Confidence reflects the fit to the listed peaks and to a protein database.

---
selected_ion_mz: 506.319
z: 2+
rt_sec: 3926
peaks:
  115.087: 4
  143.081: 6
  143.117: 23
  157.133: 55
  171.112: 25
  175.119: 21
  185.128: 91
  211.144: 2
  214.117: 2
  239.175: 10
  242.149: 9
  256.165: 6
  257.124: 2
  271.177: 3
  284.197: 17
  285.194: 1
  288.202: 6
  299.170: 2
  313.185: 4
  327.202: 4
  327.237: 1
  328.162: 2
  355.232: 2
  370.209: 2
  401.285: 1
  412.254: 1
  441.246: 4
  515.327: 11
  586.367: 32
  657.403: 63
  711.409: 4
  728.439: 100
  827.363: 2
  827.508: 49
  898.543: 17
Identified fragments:
175.12 y1 +R
288.20 y2 +L
401.29 y3 +L
515.33 y4 +N
586.37 y5 +A
657.40 y6 +A
728.44 y7 +A
827.51 y8 +V
898.54 y9 +A
185.13 b2 +LA
284.20 b3 +V
355.23 b4 +A
271.18 y2-NH3
711.41 y7-NH3
157.13 a2
327.24 a4
115.09 int AA-CO
143.08 int AA
143.12 int AV-CO
171.11 int AV
214.12 int AAA
242.15 int AVA
257.12 int AAN
299.17 int ANL
313.19 int AVAA
328.16 int AAAN
370.21 int AANL
412.25 int ANLL
Peptide candidates:
- LAVAAANLLR (99%)
Mods: none | Molecular formula: C45H82N14O12 | Calculated mass: 1010.6237 Da | Matched intensity: 95% | Bonds covered: 9 of 9 | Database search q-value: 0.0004

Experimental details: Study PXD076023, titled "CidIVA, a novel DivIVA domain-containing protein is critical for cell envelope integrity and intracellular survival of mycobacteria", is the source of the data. Sample details: organism: Mycobacterium smegmatis; material: cell lysate immunoprecipitate; treatment: anti-FLAG pull-down; time: 12 h growth. Enzyme used for proteolysis: trypsin. How were the spectra acquired? On orbitrap, using HCD.